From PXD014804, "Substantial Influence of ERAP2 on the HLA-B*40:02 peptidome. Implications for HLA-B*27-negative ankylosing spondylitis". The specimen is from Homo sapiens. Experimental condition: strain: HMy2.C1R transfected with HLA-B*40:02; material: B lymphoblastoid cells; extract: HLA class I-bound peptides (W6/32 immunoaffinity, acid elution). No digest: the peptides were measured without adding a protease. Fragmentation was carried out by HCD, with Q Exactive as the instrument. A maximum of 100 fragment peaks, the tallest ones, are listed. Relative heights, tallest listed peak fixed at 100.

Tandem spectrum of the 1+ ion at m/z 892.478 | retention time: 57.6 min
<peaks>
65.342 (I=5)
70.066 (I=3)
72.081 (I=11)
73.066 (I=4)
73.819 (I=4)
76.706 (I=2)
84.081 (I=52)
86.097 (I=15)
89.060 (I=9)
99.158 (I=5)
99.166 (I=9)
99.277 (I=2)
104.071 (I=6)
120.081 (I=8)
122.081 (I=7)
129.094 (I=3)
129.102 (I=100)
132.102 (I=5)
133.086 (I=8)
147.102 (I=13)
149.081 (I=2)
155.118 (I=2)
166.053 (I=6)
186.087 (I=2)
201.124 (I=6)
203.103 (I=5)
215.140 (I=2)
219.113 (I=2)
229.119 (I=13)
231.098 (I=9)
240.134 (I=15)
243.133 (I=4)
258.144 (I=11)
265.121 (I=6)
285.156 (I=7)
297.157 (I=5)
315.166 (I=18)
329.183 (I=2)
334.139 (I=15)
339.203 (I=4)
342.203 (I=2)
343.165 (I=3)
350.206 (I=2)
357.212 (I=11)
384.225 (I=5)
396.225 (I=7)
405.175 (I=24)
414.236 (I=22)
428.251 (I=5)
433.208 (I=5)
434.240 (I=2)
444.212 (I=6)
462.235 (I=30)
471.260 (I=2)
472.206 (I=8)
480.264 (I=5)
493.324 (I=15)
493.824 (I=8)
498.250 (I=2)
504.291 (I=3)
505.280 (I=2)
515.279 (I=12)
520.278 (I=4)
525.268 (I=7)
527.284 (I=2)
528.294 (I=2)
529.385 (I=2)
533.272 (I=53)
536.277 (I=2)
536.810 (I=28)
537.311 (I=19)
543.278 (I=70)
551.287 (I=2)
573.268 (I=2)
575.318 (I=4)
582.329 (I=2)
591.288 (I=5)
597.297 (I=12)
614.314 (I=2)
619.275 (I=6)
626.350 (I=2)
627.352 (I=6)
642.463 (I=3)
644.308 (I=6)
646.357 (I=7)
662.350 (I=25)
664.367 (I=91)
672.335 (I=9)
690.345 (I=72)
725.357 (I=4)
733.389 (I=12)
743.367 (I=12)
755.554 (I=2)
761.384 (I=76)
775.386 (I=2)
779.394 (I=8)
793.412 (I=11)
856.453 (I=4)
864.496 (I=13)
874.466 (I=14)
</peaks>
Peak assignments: {"72.081": "Imm-V", "84.081": "Imm-K-NH3", "86.097": "Imm-L/I", "120.081": "Imm-F", "132.102": "y1", "201.124": "a2", "229.119": "b2", "297.157": "internal EKG-H2O", "315.166": "internal EKG", "334.139": "internal GEF", "350.206": "y3", "357.212": "b3", "396.225": "b4-H2O", "405.175": "internal GEFA", "414.236": "b4", "444.212": "internal EKGE", "462.235": "internal KGEF", "515.279": "a5", "525.268": "b5-H2O", "536.277": "y5", "543.278": "b5", "646.357": "y6-H2O", "662.350": "a6", "664.367": "y6", "672.335": "b6-H2O", "690.345": "b6", "733.389": "a7", "743.367": "b7-H2O", "761.384": "b7", "793.412": "y7", "874.466": "precursor-H2O"}
Proposed peptide: VEKGEFAL
Certainty: almost certain
Mods: none
Chemical formula: C41H65N9O13
Calculated monoisotopic mass: 891.4702 Da
Intensity explained: 56%
Cleavages seen: 7 of 7
Protein match: Centromere protein F (CENPF, P49454)
Protein positions: 2098-2105
Order taken from the database: none